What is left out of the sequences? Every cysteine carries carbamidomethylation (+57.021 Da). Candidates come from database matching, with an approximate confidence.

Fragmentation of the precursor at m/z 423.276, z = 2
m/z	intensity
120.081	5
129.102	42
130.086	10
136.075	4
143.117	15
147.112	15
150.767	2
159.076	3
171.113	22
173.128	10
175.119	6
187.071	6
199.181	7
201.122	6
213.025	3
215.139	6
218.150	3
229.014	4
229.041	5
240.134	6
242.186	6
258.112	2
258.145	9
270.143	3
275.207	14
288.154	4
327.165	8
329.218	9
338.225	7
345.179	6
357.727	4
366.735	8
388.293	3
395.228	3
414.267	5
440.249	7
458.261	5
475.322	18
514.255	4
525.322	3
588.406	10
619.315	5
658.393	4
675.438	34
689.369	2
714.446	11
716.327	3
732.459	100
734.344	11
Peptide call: LGSLSLKK, 0.99
Chemical formula: C38H72N10O11; Matched intensity: 80%; Backbone bonds with an ion: 7 of 7; Observed mass: 844.537 Da
Explained peaks: 129.102: y1-H2O+ | 130.086: y1-NH3+ | 143.117: a2+ | 147.112: y1+ | 171.113: b2+ | 173.128: internal SL-CO | 201.122: internal SL | 240.134: b3-H2O+ | 242.186: internal LK | 258.145: b3+ | 270.143: internal SLS-H2O | 275.207: y2+ | 288.154: internal SLS | 329.218: y6-H2O++ | 338.225: y6++ | 345.179: internal GSLS | 357.727: y7-H2O++ | 366.735: y7++ | 388.293: y3+ | 414.267: parent-H2O++ | 440.249: b5-H2O+ | 458.261: b5+ | 475.322: y4+ | 588.406: y5+ | 675.438: y6+ | 714.446: y7-H2O+ | 732.459: y7+

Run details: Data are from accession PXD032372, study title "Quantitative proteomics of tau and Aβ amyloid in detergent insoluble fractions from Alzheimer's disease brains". Sampled organism(s): Homo sapiens. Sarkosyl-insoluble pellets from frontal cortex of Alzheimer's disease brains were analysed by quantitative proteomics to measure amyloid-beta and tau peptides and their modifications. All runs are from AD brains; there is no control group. Sample conditions: material: frontal cortex; clinical group: Alzheimer's disease. Protease: trypsin. The peptide ions were fragmented by HCD; the mass spectrometer was Orbitrap Eclipse.